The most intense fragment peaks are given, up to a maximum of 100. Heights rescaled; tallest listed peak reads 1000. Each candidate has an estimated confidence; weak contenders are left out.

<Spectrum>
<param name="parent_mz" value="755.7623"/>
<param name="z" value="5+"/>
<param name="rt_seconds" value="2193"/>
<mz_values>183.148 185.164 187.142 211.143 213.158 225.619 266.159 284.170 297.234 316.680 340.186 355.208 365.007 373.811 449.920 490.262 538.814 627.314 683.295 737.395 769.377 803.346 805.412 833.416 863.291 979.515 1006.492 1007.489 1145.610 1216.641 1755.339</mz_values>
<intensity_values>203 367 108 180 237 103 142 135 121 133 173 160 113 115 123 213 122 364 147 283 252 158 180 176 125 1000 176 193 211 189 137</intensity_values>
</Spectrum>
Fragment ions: 185.164: a2+; 213.158: b2+; 266.159: y2-H2O+; 284.170: y2+; 340.186: int(PLE); 355.208: y3+; 490.262: y9++; 769.377: y7+; 979.515: y9+
Proposed peptide: VLNDDTIAAGM[Oxidation]GFGTHPHDNM[Oxidation]EIITIPLEGDLAHK
Chance of being right: 60%
Other contenders: another sequence or form 40%
Precursor neutral mass: 3773.775 Da

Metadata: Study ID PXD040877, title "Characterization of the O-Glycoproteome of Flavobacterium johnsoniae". Origin (species): Flavobacterium johnsoniae UW101. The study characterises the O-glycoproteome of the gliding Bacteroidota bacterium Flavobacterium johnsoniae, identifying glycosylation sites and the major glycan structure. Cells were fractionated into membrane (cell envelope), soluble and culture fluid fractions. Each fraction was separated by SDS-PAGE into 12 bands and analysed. Sample details: strain: UW101; material: soluble fraction; extract: SDS-PAGE gel bands, trypsin digest. Digestion was done with trypsin. For these measurements the instrument was Orbitrap Fusion Lumos.